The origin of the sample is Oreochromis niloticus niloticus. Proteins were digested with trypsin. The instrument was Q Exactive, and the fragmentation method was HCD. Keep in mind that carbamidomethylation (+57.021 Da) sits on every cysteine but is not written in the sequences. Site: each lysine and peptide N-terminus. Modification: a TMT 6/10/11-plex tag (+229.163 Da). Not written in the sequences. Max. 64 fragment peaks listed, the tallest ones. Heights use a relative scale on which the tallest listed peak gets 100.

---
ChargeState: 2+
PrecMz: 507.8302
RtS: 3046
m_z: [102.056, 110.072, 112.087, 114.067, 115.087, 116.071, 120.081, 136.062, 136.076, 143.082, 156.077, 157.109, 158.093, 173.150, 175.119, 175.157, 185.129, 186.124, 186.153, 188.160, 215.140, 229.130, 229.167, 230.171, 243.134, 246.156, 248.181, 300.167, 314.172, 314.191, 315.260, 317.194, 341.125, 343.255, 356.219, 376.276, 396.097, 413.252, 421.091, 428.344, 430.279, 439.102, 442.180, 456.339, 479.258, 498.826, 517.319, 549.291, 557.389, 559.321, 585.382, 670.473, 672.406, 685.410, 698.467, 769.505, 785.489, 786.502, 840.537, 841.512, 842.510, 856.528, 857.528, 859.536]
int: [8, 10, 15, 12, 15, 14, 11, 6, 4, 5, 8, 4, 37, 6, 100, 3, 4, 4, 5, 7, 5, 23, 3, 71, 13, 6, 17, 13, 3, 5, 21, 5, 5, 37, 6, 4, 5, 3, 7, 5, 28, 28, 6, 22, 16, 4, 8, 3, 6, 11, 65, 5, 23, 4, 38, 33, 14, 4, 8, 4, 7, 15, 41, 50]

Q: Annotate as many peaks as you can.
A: 175.119 -> y1, 246.156 -> y2, 317.194 -> y3, 430.279 -> y4, 559.321 -> y5, 672.406 -> y6, 343.255 -> b1, 456.339 -> b2, 585.382 -> b3, 698.467 -> b4, 769.505 -> b5, 840.537 -> b6, 157.109 -> y1-H2O, 158.093 -> y1-NH3, 229.130 -> y2-NH3, 300.167 -> y3-NH3, 413.252 -> y4-NH3, 315.260 -> a1, 428.344 -> a2, 557.389 -> a3, 670.473 -> a4, 498.826 -> precursor-H2O++, 115.087 -> int AA-CO, 143.082 -> int AA, 185.129 -> int IA, 215.140 -> int IE-CO, 243.134 -> int IE, 314.172 -> int EIA, 356.219 -> int IEI, 102.056 -> immonium E, 112.087 -> immonium R-NH3, 230.171 -> whole tag

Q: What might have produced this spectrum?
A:
1. LIEIAAR (almost certain, 99%)

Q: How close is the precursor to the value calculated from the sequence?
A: The m/z calculates to 507.8291, so the error is +2.2 ppm.

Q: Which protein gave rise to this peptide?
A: Heteroous nuclear ribonucleoprotein U like 1 (HNRNPUL1, I3J855), residues 551 to 557.